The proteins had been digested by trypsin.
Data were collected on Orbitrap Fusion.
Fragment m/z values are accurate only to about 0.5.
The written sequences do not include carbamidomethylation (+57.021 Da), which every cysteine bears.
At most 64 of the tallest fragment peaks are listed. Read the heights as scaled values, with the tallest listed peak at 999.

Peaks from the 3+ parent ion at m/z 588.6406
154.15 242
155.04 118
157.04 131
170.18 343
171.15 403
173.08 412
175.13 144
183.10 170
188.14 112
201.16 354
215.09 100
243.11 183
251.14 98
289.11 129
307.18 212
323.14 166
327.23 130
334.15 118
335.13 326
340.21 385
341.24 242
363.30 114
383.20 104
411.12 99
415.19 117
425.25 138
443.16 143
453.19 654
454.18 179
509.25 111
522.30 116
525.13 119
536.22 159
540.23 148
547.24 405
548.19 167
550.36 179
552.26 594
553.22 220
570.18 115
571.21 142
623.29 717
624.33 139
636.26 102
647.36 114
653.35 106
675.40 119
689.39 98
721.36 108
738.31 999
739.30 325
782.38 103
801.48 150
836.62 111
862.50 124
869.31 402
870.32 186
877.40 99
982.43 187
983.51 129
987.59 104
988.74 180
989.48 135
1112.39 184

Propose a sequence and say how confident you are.
1) TVLEPLELMDAVFMR - 99%

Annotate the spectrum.
157.04	y1-18
173.08	a2
175.13	y1
183.10	b2-18
201.16	b2
289.11	y2-17
415.19	a4
425.25	b4-18
443.16	b4
453.19	y3
454.18	y3+i
522.30	b5-18
540.23	b5
547.24	y9-18(2+)
552.26	y4
553.22	y4+i
571.21	b10(2+)
623.29	y5
624.33	y5+i
647.36	b12-18(2+)
653.35	b6
738.31	y6
739.30	y6+i
782.38	b7 or y13(2+)
869.31	y7
870.32	y7+i
982.43	y8
983.51	y8+i

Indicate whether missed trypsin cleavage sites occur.
None present.

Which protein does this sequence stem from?
Glutathione synthetase (gshB, Q10X16), residues 80 to 94.